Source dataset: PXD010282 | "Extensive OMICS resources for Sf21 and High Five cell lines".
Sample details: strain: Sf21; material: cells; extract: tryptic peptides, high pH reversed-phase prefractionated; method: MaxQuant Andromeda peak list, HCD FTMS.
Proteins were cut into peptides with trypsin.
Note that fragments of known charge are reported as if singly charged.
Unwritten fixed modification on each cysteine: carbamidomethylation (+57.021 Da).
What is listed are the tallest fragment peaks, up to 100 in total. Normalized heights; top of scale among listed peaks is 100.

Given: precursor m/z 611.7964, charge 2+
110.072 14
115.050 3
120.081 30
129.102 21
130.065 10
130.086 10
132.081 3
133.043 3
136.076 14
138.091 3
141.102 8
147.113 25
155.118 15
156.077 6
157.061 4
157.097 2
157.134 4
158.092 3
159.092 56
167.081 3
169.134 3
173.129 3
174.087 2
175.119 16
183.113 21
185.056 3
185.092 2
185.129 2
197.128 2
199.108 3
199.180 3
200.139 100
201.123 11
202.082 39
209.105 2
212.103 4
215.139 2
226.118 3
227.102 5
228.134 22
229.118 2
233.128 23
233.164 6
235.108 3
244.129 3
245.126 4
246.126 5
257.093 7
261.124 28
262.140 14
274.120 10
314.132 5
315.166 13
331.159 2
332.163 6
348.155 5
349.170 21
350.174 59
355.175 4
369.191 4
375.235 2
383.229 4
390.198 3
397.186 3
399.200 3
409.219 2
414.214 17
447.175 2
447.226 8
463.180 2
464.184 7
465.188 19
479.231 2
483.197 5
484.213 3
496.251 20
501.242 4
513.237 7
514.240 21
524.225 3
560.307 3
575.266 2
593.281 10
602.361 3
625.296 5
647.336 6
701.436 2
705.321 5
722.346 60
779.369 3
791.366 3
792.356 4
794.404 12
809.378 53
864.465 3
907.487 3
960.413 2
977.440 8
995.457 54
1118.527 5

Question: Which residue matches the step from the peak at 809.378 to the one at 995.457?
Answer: Subtraction gives 186.079, which matches the residue mass of tryptophan (W) (186.079).

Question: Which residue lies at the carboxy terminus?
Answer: Arginine, written R.

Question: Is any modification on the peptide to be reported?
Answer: None.

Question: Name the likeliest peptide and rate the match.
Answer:
1. NLWSPESFSR: 99%

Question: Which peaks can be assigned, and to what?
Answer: 200.14 a2; 722.35 y6; 159.09 imm. W; 995.46 y8; 809.38 y7; 120.08 imm. F; 228.13 b2; 496.25 y4; 414.21 b3; 175.12 y1; 274.12 internal-WS; 977.44 y8-H2O; 705.32 y6-NH3; 246.13 internal-WS-CO; 227.10 internal-PE; 625.30 y5; 314.13 internal-SPE; 501.24 b4; 245.13 y2-NH3; 792.36 y7-NH3; 397.19 b3-NH3; 791.37 y7-H2O; 167.08 internal-SP-H2O; 235.11 internal-SF; 158.09 y1-NH3; 199.11 internal-PE-CO; 409.22 y3; 185.09 internal-SP; 157.10 internal-SP-CO

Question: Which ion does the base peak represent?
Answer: The ion observed at m/z 200.139 is a2. It represents the first 2 residues (NL), charge 1+, minus CO.

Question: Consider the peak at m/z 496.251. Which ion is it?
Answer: For m/z 496.251, the assignment is y4: the last 4 residues (SFSR), charge 1+.

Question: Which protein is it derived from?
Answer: [histone H3]-dimethyl-L-lysine(9) demethylase (LOC118276070, A0A9R0F6Z2, Spodoptera frugiperda), residues 1666 to 1675 (not unique: other genes encoding it, 1).